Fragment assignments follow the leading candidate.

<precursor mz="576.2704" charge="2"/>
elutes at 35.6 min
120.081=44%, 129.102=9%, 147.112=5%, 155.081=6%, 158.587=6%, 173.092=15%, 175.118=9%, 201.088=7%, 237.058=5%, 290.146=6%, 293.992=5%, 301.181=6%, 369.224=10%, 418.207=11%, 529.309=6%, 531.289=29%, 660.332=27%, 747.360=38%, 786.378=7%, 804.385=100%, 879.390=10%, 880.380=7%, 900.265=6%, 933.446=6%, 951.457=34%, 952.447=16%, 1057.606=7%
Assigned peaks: y1 +R (175.118), y2 +D (290.146), y3 +Q (418.207), y4 +L (531.289), y5 +E (660.332), y6 +S (747.360), y7 +G (804.385), y8 +F (951.457), b2 +EA (201.088), y7-H2O (786.378), y8-H2O (933.446), a2 (173.092), imm(F) (120.081)
Candidate sequences:
- EAFGSELQDR - 0.99
Elemental formula: C48H74N14O19
Precursor mass error: +0.7 ppm
Matched intensity: 76%
Bonds covered: 8 of 9
Order not shown by the fragments: E1-A2

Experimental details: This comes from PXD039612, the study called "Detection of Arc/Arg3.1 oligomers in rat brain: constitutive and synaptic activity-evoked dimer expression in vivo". Sample: Rattus norvegicus. Protease used: trypsin. Measured on Orbitrap Exploris 480 (HCD).